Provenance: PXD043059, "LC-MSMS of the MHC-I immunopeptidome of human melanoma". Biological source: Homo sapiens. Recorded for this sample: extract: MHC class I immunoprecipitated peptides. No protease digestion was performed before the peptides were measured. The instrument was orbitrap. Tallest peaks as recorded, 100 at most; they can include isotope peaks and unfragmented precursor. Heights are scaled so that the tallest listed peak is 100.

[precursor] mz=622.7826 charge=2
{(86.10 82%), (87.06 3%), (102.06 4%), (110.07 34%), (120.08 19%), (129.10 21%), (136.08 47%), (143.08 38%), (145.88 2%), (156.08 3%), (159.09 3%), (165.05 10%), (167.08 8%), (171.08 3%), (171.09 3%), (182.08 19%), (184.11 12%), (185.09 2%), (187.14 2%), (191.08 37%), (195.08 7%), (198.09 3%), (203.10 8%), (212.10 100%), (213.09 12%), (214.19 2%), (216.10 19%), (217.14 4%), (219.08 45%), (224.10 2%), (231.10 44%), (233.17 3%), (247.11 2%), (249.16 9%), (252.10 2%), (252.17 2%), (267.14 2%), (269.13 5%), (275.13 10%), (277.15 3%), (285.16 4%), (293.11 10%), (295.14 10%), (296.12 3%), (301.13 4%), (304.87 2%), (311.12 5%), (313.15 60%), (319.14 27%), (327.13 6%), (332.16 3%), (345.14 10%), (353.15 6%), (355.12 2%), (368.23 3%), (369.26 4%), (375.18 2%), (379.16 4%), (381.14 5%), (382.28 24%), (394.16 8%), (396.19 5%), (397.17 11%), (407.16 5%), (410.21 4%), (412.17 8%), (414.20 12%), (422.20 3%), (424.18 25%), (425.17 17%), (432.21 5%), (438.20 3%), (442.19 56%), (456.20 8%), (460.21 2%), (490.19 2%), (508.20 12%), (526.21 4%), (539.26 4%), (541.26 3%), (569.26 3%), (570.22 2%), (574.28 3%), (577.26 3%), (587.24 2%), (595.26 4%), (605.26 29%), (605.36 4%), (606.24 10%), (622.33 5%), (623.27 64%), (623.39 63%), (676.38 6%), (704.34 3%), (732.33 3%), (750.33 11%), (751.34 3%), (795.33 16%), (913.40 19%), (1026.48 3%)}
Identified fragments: y1 +Y (182.08); y2 +H (319.14); y3 +H (456.20); y5 +FF (750.33); y6 +Y (913.40); y7 +I (1026.48); b2 +SM (219.08); b3 +I (332.16); y2-H2O (301.13); a2 (191.08); internal FHH (422.20); internal FFH (432.21); internal FFHH (569.26); L/I immonium (86.10); H immonium (110.07); F immonium (120.08); Y immonium (136.08)
Call: SMIYFFHHY (near certain, 99%)
Elemental formula: C62H77N13O13S
Theoretical neutral mass: 1243.5485 Da
Matched intensity: 29%
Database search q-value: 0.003
Taxon: Homo sapiens
Neutral mass: 1243.551 Da